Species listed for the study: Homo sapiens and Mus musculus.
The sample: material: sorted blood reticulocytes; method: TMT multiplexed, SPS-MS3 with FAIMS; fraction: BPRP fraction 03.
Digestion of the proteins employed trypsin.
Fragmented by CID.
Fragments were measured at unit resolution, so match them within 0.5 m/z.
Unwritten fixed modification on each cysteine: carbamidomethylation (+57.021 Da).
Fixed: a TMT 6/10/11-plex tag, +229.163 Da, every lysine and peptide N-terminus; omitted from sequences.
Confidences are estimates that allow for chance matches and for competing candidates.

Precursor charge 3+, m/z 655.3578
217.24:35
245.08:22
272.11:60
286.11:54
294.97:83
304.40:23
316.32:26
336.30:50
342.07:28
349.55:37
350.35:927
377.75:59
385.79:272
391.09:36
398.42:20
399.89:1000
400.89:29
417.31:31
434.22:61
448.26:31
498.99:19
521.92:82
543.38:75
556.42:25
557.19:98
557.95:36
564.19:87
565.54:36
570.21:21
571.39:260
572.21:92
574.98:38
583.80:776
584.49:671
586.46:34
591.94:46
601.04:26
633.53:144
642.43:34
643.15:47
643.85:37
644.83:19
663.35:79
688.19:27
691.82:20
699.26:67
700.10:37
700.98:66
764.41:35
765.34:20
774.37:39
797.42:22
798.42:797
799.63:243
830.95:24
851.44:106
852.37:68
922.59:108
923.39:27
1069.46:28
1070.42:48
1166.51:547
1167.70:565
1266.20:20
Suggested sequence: GFHQVPFASTVFIER - almost certain, 99%
Calculated monoisotopic mass: 1963.0519 Da
Mass error: -0.2 ppm
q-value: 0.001
From protein: Glutamine--tRNA ligase (Qars1, Q8BML9)
Location: 602-616
Species: Mus musculus
Measured neutral mass: 1963.052 Da
What each peak is:
350.35 → b4²⁺
399.89 → b5²⁺
434.22 → b2
448.26 → b6²⁺
521.92 → b7²⁺
543.38 → a3
557.19 → b8²⁺
564.19 → y4
571.39 → b3
572.21 → b3 isotope
583.80 → y10²⁺
601.04 → b9²⁺
633.53 → y11²⁺
663.35 → y5
699.26 → b4
700.10 → b4 isotope
700.98 → b11²⁺
764.41 → y6
765.34 → y6 isotope
774.37 → b12²⁺
798.42 → b5
851.44 → y7
852.37 → y7 isotope
922.59 → y8
1069.46 → y9
1166.51 → y10